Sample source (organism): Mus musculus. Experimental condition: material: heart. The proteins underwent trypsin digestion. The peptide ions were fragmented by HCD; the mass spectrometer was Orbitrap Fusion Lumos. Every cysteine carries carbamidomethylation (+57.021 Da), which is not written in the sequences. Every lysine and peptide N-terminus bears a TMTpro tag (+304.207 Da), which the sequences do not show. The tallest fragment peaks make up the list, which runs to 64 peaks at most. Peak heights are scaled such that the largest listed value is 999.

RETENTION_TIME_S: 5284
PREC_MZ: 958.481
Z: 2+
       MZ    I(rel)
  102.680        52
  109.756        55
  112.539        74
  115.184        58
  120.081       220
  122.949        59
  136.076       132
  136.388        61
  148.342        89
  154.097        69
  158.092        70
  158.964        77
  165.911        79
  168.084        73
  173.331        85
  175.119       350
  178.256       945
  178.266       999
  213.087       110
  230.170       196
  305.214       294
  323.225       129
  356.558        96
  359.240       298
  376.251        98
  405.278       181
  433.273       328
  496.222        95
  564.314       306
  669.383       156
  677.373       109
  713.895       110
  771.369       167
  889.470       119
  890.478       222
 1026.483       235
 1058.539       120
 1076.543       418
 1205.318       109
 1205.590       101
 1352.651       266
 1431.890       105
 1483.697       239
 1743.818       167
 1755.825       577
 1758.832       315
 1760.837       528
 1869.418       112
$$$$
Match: QMFEGEMASLEALR
Match probability: 99%
Mods: only the fixed ones
Molecular formula: C76[13C]7H135N19[15N]2O26S2
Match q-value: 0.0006
Protein match: Fructosamine-3-kinase (Fn3k, Q9ER35)
Species: Mus musculus
Interpreted peaks: 1076.543 = y10; 175.119 = y1; 433.273 = b1; 564.314 = b2; 359.240 = y3; 305.214 = tag ion; 1352.651 = y12; 1483.697 = y13; 1026.483 = b6; 890.478 = y8; 120.081 = imm(F); 405.278 = a1; 1058.539 = y10-H2O; 1205.590 = y11; 158.092 = y1-NH3